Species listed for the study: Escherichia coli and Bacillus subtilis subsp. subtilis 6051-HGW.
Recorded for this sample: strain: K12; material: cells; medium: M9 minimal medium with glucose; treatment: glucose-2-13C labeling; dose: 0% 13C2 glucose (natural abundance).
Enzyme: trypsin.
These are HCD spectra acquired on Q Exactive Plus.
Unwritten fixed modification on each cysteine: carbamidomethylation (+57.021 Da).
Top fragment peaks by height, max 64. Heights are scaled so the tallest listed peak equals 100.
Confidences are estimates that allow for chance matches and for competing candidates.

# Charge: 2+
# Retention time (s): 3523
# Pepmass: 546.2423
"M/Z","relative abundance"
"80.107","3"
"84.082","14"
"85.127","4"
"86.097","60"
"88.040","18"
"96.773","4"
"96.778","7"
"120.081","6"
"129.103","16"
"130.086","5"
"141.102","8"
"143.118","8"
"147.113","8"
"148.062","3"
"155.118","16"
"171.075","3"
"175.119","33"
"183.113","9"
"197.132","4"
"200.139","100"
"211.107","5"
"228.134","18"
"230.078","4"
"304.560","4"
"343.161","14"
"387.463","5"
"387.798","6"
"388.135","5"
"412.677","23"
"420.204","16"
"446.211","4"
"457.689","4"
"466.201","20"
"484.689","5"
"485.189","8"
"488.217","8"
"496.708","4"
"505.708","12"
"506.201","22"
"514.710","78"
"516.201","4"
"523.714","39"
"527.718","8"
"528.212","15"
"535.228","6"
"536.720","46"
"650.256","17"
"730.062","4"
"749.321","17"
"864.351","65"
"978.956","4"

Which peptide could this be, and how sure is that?
NIDVDDMNR (0.99)

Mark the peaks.
- 200.139: a2
- 864.351: y7
- 86.097: imm(L/I)
- 175.119: y1
- 88.040: imm(D)
- 228.134: b2
- 749.321: y6
- 650.256: y5
- 420.204: y3
- 343.161: b3
- 535.228: y4
- 211.107: b2-NH3

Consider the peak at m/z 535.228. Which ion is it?
m/z 535.228 is assigned as y4, that is, the last 4 residues (DMNR), charge 1+.

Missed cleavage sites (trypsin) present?
No missed sites.

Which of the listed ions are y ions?
y1, y3, y4, y5, y6 and y7.

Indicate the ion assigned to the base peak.
That's a2 at m/z 200.139, in other words the first 2 residues (NI), charge 1+, minus CO.